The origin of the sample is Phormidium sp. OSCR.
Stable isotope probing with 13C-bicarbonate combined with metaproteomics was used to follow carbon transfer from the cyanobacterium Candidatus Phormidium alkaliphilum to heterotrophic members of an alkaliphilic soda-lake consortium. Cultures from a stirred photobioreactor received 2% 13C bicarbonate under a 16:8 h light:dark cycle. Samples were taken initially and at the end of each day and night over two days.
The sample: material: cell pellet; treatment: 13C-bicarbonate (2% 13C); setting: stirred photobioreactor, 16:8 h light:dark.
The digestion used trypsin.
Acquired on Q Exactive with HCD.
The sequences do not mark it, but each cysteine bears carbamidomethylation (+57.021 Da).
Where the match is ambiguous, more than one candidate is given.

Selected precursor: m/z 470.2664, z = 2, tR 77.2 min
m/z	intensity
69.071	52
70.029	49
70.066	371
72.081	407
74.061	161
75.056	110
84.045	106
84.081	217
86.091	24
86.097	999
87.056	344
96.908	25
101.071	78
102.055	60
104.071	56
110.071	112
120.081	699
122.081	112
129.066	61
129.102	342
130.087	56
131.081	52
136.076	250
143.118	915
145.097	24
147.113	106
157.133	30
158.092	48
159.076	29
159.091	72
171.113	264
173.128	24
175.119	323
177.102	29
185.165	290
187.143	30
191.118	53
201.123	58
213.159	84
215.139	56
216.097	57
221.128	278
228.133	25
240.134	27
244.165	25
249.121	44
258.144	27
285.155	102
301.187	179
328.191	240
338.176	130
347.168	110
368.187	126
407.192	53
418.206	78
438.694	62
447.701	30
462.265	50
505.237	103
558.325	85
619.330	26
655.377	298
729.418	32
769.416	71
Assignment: GLNPGSLGPK [0.99]
Mods: none
Theoretical neutral mass: 938.5185 Da
Error: -0.3 ppm
Share of listed intensity explained: 49%
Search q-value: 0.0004
Residues whose order the peaks leave open: G1-L2, G5-L7
Fragment ions: Imm-P at 70.066, Imm-K-NH3 at 84.081, Imm-L/I at 86.097, Imm-N at 87.056, y1-H2O at 129.102, y1-NH3 at 130.087, a2 at 143.118, y1 at 147.113, b2 at 171.113, int(GSL-H2O) at 240.134, y2 at 244.165, int(GSL) at 258.144, b3 at 285.155, y3 at 301.187, y7^2+ at 328.191, y6 at 558.325, y7 at 655.377, y8 at 769.416